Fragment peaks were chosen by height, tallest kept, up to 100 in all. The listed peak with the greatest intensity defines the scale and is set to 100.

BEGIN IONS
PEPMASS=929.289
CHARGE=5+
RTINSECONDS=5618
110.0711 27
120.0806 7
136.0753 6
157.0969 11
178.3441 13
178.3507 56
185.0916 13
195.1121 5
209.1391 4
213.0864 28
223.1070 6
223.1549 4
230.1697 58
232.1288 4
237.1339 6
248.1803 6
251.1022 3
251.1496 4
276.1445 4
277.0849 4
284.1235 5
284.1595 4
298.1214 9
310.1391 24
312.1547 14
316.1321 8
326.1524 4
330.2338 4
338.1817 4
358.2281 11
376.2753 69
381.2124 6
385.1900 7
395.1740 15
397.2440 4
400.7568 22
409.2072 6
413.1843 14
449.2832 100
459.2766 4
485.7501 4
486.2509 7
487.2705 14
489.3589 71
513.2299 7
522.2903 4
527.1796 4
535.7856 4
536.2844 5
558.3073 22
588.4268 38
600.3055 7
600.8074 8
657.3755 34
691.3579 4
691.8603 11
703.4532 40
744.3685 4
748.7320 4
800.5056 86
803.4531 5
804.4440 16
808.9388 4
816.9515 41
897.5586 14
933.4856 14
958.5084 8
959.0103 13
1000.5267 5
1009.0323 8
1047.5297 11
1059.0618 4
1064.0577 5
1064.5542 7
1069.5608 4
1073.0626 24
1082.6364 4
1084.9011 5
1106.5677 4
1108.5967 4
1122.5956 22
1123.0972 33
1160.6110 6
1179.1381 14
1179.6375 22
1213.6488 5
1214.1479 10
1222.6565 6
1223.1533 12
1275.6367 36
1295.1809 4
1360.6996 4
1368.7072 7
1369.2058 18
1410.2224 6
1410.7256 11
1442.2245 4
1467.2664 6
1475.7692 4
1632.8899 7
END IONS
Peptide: [TMT6plex]-QEAVFENLDK[TMT6plex]PGETQVISYEM[Oxidation]LHVTPPMSPPDVLK[TMT6plex] [0.60] / [TMT6plex]-QEAVFENLDK[TMT6plex]PGETQVISYEMLHVTPPM[Oxidation]SPPDVLK[TMT6plex] [0.40]
From protein: Sulfide:quinone oxidoreductase, mitochondrial (SQOR, Q9Y6N5)
Residues: 271-305
Neutral mass: 4641.409 Da
Annotation under the best match: 376.2753 is y_1, 489.3589 is y_2, 588.4268 is y_3, 703.4532 is y_4, 800.5056 is y_5, 400.7568 is y_5++, 897.5586 is y_6, 449.2832 is y_6++, 358.2281 is b_1, 487.2705 is b_2, 558.3073 is b_3, 657.3755 is b_4, 804.4440 is b_5, 933.4856 is b_6, 1047.5297 is b_7, 1160.6110 is b_8, 1275.6367 is b_9, 1632.8899 is b_10, 816.9515 is b_10++, 958.5084 is b_13++, 1009.0323 is b_14++, 1073.0626 is b_15++, 1122.5956 is b_16++, 1179.1381 is b_17++, 1222.6565 is b_18++, 1368.7072 is b_20++, 1442.2245 is b_21++, 1000.5267 is b_14-NH3++, 1064.0577 is b_15-H2O++, 1064.5542 is b_15-NH3++, 1213.6488 is b_18-H2O++, 1214.1479 is b_18-NH3++, 1295.1809 is b_19-H2O++, 330.2338 is a_1, 459.2766 is a_2, 157.0969 is internal SP-CO, 185.0916 is internal SP, 195.1121 is internal PP, 209.1391 is internal HV-CO, 213.0864 is internal PD, 223.1070 is internal SY-CO, 223.1549 is internal LH-CO, 237.1339 is internal HV, 251.1022 is internal SY, 251.1496 is internal LH, 277.0849 is internal EM[Oxidation], 284.1235 is internal PGE, 298.1214 is internal PMS-H2O, 310.1391 is internal PPD, 312.1547 is internal PDV, 316.1321 is internal PMS, 326.1524 is internal PPM, 338.1817 is internal HVT, 409.2072 is internal PPDV, 413.1843 is internal PPMS, 513.2299 is internal PGETQ, 522.2903 is internal PPDVL, 527.1796 is internal SYEM[Oxidation], 110.0711 is imm. H, 120.0806 is imm. F, 136.0753 is imm. Y, 230.1697 is intact tag, 959.0103 is b_13++ 13C, 1123.0972 is b_16++ 13C, 1179.6375 is b_17++ 13C, 1223.1533 is b_18++ 13C, 1369.2058 is b_20++ 13C

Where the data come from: The study's record names Homo sapiens and Mus musculus. Experimental condition: material: patient-derived xenograft tumor; clinical group: ER-positive breast cancer; fraction: 04. Proteins were subjected to digestion with trypsin. Instrument: LTQ Orbitrap (fragmentation by HCD).